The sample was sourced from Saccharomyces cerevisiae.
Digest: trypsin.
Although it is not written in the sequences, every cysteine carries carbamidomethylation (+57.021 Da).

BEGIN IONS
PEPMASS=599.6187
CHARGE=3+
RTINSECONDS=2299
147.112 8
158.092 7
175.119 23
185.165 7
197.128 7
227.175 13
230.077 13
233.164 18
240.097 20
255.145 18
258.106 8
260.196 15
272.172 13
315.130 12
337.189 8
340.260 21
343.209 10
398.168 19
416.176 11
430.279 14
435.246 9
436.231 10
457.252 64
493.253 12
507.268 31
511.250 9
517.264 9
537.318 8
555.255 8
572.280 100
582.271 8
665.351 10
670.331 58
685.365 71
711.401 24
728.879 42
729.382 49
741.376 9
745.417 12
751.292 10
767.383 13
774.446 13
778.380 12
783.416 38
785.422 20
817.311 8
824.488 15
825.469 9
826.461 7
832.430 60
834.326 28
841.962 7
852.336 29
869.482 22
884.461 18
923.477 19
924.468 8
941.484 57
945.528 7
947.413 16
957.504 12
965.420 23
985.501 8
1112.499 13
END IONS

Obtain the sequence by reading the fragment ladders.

Neutral mass 1795.834 Da (precursor m/z 599.6187, 3+).

y series, reading in from the C-terminus, initial value water plus a proton (19.018):
y1 175.119: +156.101 = R
y2 272.172: +97.053 = P
y3 343.209: +71.037 = A
y4 457.252: +114.043 = N
y5 572.280: +115.028 = D
y6 685.365: +113.085 = L/I
y7 832.430: +147.065 = F
y8 945.528: +113.098 = L/I
How far from the last y ion to MH+? 851.31 = residues left unassigned

Stepping through the b ions from the N-terminus, beginning from a proton (1.007):
b2 230.077: +229.070 = perhaps D + N (order unknown)
b 751.292: +521.215 = residues left unassigned
b 852.336: +101.044 = T
b 965.420: +113.084 = L/I
b 1112.499: +147.079 = F

What the steps support is [229.070][521.215]TLFLDNAPR; they leave the rest open. Leu and Ile weigh the same, so both are written L.

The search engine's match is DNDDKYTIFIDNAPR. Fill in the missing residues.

Gap 229.070 -> DN (229.070)
Gap 521.215 -> DDKY (521.212)
Its calculated mass is 1795.838 Da, and the precursor gives 1795.834.

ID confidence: very high
Peak labels: y5 = 572.280, y6 = 685.365, y4 = 457.252, y7 = 832.430, b7 = 852.336, b7-H2O = 834.326, b8 = 965.420, y1 = 175.119, int(DNAP) = 398.168, y2-NH3 = 255.145, b8-H2O = 947.413, y2 = 272.172, b9 = 1112.499, b2 = 230.077, b6 = 751.292, y3 = 343.209, y5-NH3 = 555.255, y1-NH3 = 158.092, y8 = 945.528